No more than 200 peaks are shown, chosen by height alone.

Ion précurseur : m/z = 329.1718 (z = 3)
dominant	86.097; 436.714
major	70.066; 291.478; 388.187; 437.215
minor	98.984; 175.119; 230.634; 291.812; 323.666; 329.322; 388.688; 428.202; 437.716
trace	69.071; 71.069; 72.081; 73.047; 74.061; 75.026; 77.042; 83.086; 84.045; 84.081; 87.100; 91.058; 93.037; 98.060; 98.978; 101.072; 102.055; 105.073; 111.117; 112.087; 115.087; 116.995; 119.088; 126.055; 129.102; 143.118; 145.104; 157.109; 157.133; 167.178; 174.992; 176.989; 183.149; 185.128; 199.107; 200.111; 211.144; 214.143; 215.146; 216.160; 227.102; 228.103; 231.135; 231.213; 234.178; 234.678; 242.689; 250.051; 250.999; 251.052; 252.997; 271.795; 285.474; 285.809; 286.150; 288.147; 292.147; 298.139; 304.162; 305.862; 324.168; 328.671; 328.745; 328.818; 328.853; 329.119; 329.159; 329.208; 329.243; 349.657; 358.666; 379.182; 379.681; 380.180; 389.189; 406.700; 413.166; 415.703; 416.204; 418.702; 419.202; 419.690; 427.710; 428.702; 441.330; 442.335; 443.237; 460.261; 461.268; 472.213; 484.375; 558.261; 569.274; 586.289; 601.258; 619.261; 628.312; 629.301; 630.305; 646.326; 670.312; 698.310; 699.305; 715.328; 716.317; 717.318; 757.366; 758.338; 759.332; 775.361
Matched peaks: {"175.119": "y1 +R", "304.162": "y2 +E", "460.261": "y3 +R", "230.634": "y3²⁺", "288.147": "y4²⁺ +D", "646.326": "y5 +A", "323.666": "y5²⁺", "775.361": "y6 +E", "388.187": "y6²⁺", "436.714": "y7²⁺ +P", "291.478": "y7³⁺", "211.144": "b2 +LP", "157.109": "y1-H2O", "286.150": "y2-H2O", "443.237": "y3-NH3", "558.261": "y4-NH3", "628.312": "y5-H2O", "629.301": "y5-NH3", "758.338": "y6-NH3", "379.182": "y6-H2O²⁺", "427.710": "y7-H2O²⁺", "428.202": "y7-NH3²⁺", "183.149": "a2", "199.107": "int. PE-CO", "227.102": "int. PE", "298.139": "int. PEA", "413.166": "int. PEAD", "472.213": "int. EADR", "698.310": "int. PEADRE", "70.066": "imm P", "84.045": "imm E-H2O", "86.097": "imm L/I", "102.055": "imm E", "112.087": "imm R-NH3", "71.069": "imm P isotope", "87.100": "imm L/I isotope", "200.111": "int. PE-CO isotope", "228.103": "int. PE isotope", "231.135": "y3²⁺ isotope", "291.812": "y7³⁺ isotope", "292.147": "y7³⁺ 2nd isotope", "324.168": "y5²⁺ isotope", "379.681": "y6-H2O²⁺ isotope", "380.180": "y6-H2O²⁺ 2nd isotope", "388.688": "y6²⁺ isotope", "389.189": "y6²⁺ 2nd isotope", "428.702": "y7-NH3²⁺ isotope", "437.215": "y7²⁺ isotope", "437.716": "y7²⁺ 2nd isotope", "461.268": "y3 isotope", "630.305": "y5-NH3 isotope"}
Candidates, best first:
1. LPEADRER, probability 0.99
Theoretical neutral mass: 984.4989 Da | Protein's organism: Mus musculus

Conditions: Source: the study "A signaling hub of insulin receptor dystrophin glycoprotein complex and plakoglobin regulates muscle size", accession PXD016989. Organism: Mus musculus. The enzyme used for digestion was trypsin. How were the spectra acquired? On Q Exactive, using HCD.